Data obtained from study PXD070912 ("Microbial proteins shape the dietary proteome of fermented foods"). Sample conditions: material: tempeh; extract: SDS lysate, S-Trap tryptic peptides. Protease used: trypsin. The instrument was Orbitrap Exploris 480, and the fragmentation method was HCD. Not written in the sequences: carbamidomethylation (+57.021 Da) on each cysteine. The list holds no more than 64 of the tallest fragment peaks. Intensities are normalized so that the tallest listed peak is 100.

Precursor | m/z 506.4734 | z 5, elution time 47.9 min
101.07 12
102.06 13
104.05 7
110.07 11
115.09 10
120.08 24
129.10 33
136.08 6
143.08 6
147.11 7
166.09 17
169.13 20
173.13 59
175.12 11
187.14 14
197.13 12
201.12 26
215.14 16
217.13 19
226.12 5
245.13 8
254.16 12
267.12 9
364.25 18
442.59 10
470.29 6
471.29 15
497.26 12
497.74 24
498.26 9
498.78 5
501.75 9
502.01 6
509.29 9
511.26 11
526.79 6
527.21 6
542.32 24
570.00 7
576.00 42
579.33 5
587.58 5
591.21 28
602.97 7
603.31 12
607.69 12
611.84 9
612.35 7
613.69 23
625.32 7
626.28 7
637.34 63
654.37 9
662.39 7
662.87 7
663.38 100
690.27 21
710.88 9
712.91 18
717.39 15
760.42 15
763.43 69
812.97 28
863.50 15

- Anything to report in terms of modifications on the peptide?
  Yes, the peptide carries oxidation on M3 and deamidation on N5.

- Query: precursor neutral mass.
  M = (m/z − 1.00728) × 5 = 2527.331 Da.

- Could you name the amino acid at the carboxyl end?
  That is lysine (K).

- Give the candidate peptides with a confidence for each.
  {"AAM(+15.99)EN(+0.98)GVLTVTVPKEEDKKPQVK": "highly likely"}

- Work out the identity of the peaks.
  101.07: imm. Q, 102.06: imm. E, 104.05: imm. M, 115.09: a2, 129.10: y1-18, 143.08: b2, 147.11: y1, 169.13: int. VP-28, 173.13: int. TV-28, 187.14: int. LT-28, 197.13: int. VP, 201.12: int. TV, 215.14: int. LT, 226.12: b3-64, 364.25: y6(2+), 442.59: y11(3+), 471.29: y4, 509.29: y13(3+), 527.21: b6-64, 542.32: y14(3+), 576.00: y15(3+), 591.21: b6, 613.69: y16(3+), 626.28: b7-64, 654.37: y11-18(2+), 663.38: y11(2+), 690.27: b7, 712.91: y12(2+), 763.43: y13(2+), 812.97: y14(2+), 863.50: y15(2+)